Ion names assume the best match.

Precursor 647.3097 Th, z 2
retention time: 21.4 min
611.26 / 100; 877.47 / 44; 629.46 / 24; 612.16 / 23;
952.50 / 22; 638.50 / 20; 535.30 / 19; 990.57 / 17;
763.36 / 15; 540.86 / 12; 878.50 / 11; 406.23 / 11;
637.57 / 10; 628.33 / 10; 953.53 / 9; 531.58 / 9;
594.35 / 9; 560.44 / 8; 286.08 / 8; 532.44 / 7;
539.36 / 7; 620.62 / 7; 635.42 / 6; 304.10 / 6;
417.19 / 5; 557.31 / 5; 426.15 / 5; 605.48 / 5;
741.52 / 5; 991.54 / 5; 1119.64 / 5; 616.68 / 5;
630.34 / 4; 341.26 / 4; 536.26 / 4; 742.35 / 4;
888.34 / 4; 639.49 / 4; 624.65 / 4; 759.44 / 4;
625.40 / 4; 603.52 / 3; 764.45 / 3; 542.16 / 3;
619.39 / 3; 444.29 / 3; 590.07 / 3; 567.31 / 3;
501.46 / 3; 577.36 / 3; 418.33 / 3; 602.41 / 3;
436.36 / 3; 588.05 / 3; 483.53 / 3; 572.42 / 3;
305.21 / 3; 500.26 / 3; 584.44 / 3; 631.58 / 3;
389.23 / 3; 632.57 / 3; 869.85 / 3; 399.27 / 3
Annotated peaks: 286.08: b_3-H2O | 304.10: b_3 | 305.21: y_3 | 399.27: b_4-H2O | 406.23: y_4 | 417.19: b_4 | 535.30: y_5 | 536.26: y_5 M+1 | 560.44: y_10++ | 628.33: b_6-H2O | 638.50: p-H2O++ | 759.44: b_7 | 763.36: y_7 | 764.45: y_7 M+1 | 877.47: y_8 | 878.50: y_8 M+1 | 888.34: b_8 | 990.57: y_9 | 991.54: y_9 M+1 | 1119.64: y_10
Plausible peptides:
1. SSEINDIETGTK, 0.99
PTMs: none
Formula: C52H88N14O24
Calculated monoisotopic mass: 1292.6096 Da
Share of listed intensity explained: 37%
Backbone bonds with an ion: 7 of 11
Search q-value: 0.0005
Protein match: Uncharacterized protein YkzF (ykzF, O31697)
Species: Bacillus subtilis
Precursor neutral mass: 1292.605 Da
Residues whose order the peaks leave open: D6-I7, G10-K12

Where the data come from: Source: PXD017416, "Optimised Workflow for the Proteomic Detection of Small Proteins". The biological source of the sample is Bacillus subtilis subsp. subtilis str. 168. Conditions of this sample: strain: 168 trp+; material: cells (intracellular proteins); extract: Lys-C digest; method: LTQ Orbitrap Elite, CID. Fragmentation method: CID. Fragment masses are of low resolution, good to about 0.5 m/z.